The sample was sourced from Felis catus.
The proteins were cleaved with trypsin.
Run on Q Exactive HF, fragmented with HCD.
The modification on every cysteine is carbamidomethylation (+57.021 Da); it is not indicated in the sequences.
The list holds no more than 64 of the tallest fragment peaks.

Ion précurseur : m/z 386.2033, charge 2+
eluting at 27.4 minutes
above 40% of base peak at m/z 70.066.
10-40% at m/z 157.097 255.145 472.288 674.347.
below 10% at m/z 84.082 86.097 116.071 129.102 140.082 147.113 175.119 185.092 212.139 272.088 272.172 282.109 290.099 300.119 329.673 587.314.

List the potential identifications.
SPDLSPR, high

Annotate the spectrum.
70.066: P immonium, 86.097: L/I immonium, 157.097: a2, 175.119: y1, 185.092: b2, 255.145: y2-NH3, 272.172: y2, 282.109: b3-H2O, 300.119: b3, 472.288: y4, 587.314: y5